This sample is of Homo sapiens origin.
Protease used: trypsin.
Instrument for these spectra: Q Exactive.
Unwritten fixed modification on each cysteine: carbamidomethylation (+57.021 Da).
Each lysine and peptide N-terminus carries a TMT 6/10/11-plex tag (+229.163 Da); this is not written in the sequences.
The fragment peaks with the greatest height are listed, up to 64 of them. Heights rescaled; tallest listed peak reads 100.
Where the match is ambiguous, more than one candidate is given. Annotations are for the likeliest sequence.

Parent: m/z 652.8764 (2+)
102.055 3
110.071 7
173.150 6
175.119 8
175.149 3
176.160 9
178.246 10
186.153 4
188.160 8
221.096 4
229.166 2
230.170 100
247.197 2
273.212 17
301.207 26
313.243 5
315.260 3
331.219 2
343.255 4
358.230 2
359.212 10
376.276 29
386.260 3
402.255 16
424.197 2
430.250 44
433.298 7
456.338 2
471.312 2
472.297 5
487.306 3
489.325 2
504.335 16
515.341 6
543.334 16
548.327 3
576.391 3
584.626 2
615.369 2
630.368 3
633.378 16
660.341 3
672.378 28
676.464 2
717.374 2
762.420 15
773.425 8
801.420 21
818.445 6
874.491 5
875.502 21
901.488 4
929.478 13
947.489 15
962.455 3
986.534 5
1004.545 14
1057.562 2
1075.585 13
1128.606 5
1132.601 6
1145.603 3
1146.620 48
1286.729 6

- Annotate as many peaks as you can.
  376.276: y1 +K, 504.335: y2 +Q, 633.378: y3 +E, 762.420: y4 +E, 875.502: y5 +L, 1004.545: y6 +E, 301.207: b1 +A, 430.250: b2 +E, 543.334: b3 +L, 672.378: b4 +E, 801.420: b5 +E, 929.478: b6 +Q, 487.306: y2-NH3, 615.369: y3-H2O, 986.534: y6-H2O, 273.212: a1, 402.255: a2, 515.341: a3, 773.425: a5, 901.488: a6, 102.055: E immonium, 230.170: tag ion

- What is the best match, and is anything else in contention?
  AELEEQK (firm)

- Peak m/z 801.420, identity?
  m/z 801.420 represents b5, namely the first 5 residues (AELEE), charge 1+.